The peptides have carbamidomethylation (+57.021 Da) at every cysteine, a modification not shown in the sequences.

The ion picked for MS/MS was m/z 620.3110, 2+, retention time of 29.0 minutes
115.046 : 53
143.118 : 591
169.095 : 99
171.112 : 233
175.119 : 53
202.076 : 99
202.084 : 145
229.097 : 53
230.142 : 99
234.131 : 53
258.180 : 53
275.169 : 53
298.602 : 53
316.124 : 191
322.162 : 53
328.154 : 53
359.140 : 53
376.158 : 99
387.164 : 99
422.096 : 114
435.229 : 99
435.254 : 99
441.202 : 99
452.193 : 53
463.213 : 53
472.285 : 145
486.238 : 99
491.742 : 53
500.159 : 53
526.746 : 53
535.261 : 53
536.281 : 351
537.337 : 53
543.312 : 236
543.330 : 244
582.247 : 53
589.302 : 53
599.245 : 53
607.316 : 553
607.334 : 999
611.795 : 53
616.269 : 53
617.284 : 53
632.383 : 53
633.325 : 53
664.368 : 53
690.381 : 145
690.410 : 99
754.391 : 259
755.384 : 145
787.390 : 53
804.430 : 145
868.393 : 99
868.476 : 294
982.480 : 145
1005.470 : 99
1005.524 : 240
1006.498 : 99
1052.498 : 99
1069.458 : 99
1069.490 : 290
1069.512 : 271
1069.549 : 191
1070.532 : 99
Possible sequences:
#1 AVSNNFATLM[+15.9949]R, confident, 99%
Mods: oxidation on M10
Calculated monoisotopic mass: 1238.6078 Da
Error: -0.2 ppm
Matched intensity: 51%
Backbone bonds with an ion: 8 of 10
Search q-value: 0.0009
Residues whose order the peaks leave open: A1-V2
Fragment assignments: 143.118 a2 | 171.112 b2 | 175.119 y1 | 230.142 a3 | 316.124 SNN internal | 322.162 y2 | 376.158 NNF internal | 435.229 y3 | 472.285 y4-CH4SO | 486.238 b5 | 491.742 y8^2 | 526.746 y9-NH3^2 | 535.261 y9^2 | 536.281 y4 | 543.330 y5-CH4SO | 589.302 y5-H2O | 607.316 y5 | 611.795 p-NH3^2 | 616.269 b6-NH3 | 754.391 y6 | 755.384 y6+i | 787.390 b8-H2O | 804.430 y7-CH4SO | 982.480 y8 | 1005.524 y9-CH4SO | 1052.498 y9-NH3 | 1069.512 y9 | 1070.532 y9+i

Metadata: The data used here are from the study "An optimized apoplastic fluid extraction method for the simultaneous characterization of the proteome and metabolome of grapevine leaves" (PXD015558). Biological source: Vitis vinifera. Conditions of this sample: material: leaf apoplastic fluid; extract: apoplastic proteins, methanol/ammonium acetate precipitated, in-gel trypsin digest. For digestion, trypsin was used. Which instrument? TripleTOF 6600.